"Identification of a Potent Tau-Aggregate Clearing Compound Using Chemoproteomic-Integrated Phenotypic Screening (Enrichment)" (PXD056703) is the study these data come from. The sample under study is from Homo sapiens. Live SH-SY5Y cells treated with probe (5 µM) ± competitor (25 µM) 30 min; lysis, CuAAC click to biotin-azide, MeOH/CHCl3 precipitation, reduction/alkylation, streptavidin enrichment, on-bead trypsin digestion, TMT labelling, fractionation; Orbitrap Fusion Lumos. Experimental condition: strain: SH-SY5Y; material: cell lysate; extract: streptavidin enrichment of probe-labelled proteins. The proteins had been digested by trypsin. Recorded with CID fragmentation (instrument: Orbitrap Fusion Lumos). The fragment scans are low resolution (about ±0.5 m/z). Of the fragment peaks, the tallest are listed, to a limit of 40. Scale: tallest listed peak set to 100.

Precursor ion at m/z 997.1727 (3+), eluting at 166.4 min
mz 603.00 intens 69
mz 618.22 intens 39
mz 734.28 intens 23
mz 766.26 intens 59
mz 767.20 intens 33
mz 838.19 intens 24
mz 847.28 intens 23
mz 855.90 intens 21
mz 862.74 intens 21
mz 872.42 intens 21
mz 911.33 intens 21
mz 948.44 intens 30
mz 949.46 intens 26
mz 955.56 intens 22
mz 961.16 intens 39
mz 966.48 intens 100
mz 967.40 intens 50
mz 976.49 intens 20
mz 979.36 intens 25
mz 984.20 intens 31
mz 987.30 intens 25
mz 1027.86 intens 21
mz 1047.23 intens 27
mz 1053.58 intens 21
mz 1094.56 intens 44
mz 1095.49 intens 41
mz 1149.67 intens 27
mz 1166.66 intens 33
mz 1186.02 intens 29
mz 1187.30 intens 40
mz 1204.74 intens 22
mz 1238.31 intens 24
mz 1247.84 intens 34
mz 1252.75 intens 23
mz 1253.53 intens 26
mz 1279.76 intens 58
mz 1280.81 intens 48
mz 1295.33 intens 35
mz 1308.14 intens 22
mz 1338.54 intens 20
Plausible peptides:
1. ALQLALDQLSLLGLDSDEGASLYDSEPR [fairly high]
PTMs: none | Bonds covered: 9 of 27 | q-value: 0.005 | Protein's organism: Homo sapiens
Matched peaks: 603.00 [y5] | 766.26 [y6] | 767.20 [y6 13C] | 855.90 [y16^2+] | 966.48 [y8] | 967.40 [y8 13C] | 1047.23 [b21-H2O^2+] | 1053.58 [b10] | 1094.56 [y10] | 1149.67 [b11-NH3] | 1166.66 [b11] | 1238.31 [y23-H2O^2+] | 1279.76 [b12] | 1280.81 [b12 13C] | 1295.33 [b25^2+] | 1338.54 [y12]